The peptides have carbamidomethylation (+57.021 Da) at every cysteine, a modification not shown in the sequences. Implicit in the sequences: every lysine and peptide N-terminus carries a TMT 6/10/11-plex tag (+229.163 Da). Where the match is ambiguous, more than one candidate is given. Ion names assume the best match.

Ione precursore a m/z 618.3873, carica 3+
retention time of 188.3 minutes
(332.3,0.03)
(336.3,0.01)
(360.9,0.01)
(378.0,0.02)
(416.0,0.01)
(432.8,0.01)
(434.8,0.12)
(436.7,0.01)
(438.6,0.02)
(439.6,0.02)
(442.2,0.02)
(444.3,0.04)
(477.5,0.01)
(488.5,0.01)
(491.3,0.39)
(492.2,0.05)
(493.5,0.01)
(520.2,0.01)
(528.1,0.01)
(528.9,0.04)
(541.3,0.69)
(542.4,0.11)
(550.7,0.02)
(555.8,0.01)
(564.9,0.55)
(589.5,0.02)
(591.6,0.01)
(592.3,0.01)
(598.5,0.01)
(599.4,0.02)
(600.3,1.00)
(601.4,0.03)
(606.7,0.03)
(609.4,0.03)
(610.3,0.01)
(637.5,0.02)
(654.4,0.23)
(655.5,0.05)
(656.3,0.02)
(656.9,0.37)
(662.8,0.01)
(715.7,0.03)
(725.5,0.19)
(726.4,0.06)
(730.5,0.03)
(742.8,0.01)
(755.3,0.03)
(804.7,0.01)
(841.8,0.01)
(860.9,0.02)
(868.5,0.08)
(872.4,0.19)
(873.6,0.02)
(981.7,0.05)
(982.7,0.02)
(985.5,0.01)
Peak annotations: y4 444.3, y5 541.3, y6 654.4, y7 725.5, y8 872.4, b6 868.5, b6²⁺ 434.8, b7 981.7, b7²⁺ 491.3, b8²⁺ 564.9, b9²⁺ 600.3, b10²⁺ 656.9, y5 13C 542.4, y6 13C 655.5, y7 13C 726.4, y8 13C 873.6, b7 13C 982.7
Candidate: LSPIDLLFAIPVVAR
Chance of being right: 99%
PTMs: only the fixed ones
Monoisotopic mass: 1852.1389 Da
Mass error: +0.6 ppm
Explained intensity: 86%
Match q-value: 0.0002
Organism: Paratrimastix pyriformis

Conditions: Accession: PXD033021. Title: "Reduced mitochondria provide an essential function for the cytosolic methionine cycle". The sample was obtained from Paratrimastix pyriformis. Experimental condition: material: cells; tmt channels: differential centrifugation subcellular fractions (LOPIT). The peptides come from proteins digested with trypsin. Mass spectrometer Orbitrap Fusion, fragmentation CID. Expect fragment mass errors of up to 0.5 m/z.